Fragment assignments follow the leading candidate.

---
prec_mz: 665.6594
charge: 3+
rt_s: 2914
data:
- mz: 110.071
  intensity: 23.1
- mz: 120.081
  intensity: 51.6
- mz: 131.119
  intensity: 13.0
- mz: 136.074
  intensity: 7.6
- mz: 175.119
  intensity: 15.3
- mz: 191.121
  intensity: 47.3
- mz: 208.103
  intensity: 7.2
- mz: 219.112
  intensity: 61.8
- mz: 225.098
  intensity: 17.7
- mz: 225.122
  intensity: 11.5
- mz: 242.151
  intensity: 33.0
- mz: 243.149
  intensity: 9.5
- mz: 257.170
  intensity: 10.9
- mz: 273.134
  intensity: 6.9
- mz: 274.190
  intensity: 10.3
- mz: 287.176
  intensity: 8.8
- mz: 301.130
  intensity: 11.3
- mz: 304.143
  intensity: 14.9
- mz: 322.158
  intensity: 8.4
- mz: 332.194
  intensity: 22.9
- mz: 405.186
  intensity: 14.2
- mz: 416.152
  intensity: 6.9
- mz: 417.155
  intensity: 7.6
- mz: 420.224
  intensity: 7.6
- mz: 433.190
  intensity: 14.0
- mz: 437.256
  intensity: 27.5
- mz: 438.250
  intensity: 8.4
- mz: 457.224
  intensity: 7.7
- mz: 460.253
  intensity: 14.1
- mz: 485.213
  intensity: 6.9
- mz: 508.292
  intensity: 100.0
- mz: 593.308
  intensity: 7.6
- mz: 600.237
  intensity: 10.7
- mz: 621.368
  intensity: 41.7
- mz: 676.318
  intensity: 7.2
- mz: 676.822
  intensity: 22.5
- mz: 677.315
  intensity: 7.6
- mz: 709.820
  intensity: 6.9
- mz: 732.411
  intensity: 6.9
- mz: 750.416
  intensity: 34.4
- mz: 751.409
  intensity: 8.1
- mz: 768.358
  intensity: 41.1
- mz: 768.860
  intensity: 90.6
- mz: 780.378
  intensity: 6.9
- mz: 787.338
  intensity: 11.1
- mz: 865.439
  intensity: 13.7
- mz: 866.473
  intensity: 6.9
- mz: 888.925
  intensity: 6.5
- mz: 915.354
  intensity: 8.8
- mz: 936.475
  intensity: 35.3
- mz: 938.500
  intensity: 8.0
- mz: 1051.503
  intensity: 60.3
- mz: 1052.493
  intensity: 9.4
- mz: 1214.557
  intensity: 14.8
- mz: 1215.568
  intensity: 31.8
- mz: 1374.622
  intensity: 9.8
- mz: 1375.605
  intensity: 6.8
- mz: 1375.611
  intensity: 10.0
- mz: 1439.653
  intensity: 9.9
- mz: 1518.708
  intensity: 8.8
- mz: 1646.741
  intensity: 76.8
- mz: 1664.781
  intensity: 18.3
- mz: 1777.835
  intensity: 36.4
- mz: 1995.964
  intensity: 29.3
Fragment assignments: 175.119 = y1, 274.190 = y2, 437.256 = y3, 508.292 = y4, 621.368 = y5, 750.416 = y6, 865.439 = y7, 936.475 = y8, 1051.503 = y9, 1214.557 = y10, 676.318 = y11²⁺, 768.358 = y13²⁺, 888.925 = y15²⁺, 219.112 = b2, 332.194 = b3, 460.253 = b4, 1374.622 = b12, 420.224 = y3-NH3, 732.411 = y6-H2O, 1518.708 = y13-NH3, 1646.741 = y14-NH3, 191.121 = a2, 225.098 = int(SH), 242.151 = int(LQ), 273.134 = int(HY-CO), 301.130 = int(HY), 416.152 = int(HYD), 485.213 = int(PSHY), 600.237 = int(PSHYD), 110.071 = imm. H, 120.081 = imm. F, 136.074 = imm. Y
Proposed sequence: AFLQPSHYDADEIAYVR (0.99)
Elemental formula: C91H131N23O28
Theoretical neutral mass: 1993.9534 Da
Share of listed intensity explained: 64%
Bond coverage: 14 of 16
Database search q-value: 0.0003
Observed mass: 1993.956 Da

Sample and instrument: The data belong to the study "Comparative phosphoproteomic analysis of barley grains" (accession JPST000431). Sample details: organism: Hordeum vulgare; material: seed embryo; extract: phosphopeptide enrichment (HAMMOC). The digest was prepared with trypsin. The instrument was TripleTOF 5600.